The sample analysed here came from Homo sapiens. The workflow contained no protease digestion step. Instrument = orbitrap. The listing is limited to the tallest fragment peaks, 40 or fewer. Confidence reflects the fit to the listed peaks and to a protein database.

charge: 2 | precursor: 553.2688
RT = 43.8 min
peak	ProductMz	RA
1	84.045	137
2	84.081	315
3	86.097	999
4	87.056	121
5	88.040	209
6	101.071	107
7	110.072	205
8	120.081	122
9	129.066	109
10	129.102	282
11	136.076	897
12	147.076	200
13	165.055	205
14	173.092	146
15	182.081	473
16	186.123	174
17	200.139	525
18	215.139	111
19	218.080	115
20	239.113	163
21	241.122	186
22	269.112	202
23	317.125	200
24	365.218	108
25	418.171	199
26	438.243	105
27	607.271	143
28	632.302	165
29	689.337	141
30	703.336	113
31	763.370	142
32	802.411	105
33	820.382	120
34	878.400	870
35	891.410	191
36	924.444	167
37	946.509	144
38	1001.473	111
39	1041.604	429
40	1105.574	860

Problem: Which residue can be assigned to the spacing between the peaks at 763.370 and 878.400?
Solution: Delta = 115.030; match: aspartate (D) (residue mass 115.027).

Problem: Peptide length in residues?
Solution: A total of 10 residues.

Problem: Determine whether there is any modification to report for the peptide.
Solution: Negative.

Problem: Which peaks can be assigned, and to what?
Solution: 86.097 [Imm-L/I], 87.056 [a1], 88.040 [Imm-D], 136.076 [Imm-Y], 182.081 [y1], 200.139 [a2], 269.112 [y2], 607.271 [y6], 763.370 [y7], 820.382 [b8-NH3], 878.400 [y8], 924.444 [b9]

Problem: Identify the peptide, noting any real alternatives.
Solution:
* NLDRPPGSSY | 99%

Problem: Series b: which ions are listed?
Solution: b9.

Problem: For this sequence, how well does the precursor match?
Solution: Referenced to the computed m/z of 553.2673, the error is +2.8 ppm.